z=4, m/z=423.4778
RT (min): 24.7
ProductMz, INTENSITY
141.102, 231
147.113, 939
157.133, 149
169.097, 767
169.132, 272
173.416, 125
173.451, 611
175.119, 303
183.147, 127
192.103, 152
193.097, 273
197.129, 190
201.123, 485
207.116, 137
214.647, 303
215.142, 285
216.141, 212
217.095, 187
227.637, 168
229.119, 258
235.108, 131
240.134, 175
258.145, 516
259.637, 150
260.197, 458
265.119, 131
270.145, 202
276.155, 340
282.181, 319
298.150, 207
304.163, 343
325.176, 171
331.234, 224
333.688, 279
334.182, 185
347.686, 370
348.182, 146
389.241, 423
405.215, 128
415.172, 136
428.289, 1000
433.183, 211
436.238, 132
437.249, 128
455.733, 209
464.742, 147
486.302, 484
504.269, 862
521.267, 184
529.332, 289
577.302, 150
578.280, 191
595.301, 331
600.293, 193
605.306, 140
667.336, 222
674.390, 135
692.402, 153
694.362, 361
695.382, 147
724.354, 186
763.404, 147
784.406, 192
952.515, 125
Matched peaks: 147.113: y1 | 260.197: y2 | 331.234: y3 | 428.289: y4 | 214.647: y4++ | 529.332: y5 | 692.402: y6 | 595.301: b6 | 298.150: b6++ | 694.362: b7 | 347.686: b7++ | 464.742: b9++ | 674.390: y6-H2O | 455.733: b9-H2O++ | 270.145: int. TPA | 282.181: int. PAI | 405.215: int. VFSA
Best candidate: KSHNAGVFSAYTPAIK
ID confidence: 99%
Alternatives: n/a
Elemental formula: C77H119N21O22; Monoisotopic mass: 1689.8839 Da; Precursor mass error: -1.0 ppm; Backbone bonds with an ion: 9 of 15; Source protein: Formate acetyltransferase (pflB, D5RDZ7); Organism: Fusobacterium nucleatum; Measured neutral mass: 1689.882 Da; Order not fixed by the main ion series: K1-G6, F8-S9

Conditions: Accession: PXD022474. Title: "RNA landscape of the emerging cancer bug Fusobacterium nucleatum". Species: Fusobacterium nucleatum subsp. nucleatum ATCC 23726. Recorded for this sample: strain: ATCC 23726. The sample was digested using trypsin. Note that the data were acquired on Orbitrap Fusion with HCD fragmentation.